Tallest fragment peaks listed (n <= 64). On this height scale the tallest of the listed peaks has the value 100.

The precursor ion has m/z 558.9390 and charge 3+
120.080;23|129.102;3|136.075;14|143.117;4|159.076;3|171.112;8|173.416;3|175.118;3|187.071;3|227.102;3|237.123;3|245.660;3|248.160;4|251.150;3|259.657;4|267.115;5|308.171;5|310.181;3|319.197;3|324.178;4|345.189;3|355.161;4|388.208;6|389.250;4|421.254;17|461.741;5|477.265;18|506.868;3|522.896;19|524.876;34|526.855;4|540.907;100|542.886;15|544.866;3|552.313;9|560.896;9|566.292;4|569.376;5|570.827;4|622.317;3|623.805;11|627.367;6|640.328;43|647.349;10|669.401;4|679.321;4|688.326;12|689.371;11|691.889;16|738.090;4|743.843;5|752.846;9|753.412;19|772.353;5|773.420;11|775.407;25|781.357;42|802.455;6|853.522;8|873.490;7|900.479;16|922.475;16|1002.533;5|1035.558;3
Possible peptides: {"LGEEDEEALHYLTR": "very high"}
Backbone bonds with an ion: 12 of 13; Protein match: Protein SET (SET, Q01105); Position in protein: 109-122
Peaks accounted for: 136.075 = immonium Y, 143.117 = a2, 171.112 = b2, 175.118 = y1, 345.189 = y5 2+, 389.250 = y3, 552.313 = y4, 566.292 = y9 2+, 623.805 = y10 2+, 679.321 = y11-H2O 2+, 688.326 = y11 2+, 689.371 = y5, 743.843 = y12-H2O 2+, 752.846 = y12 2+, 772.353 = y13-H2O 2+, 781.357 = y13 2+, 802.455 = y6, 873.490 = y7, 1002.533 = y8

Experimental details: Taxon: Homo sapiens. Proteins were subjected to digestion with trypsin. The instrument in this experiment was Orbitrap Fusion; ions were fragmented by HCD.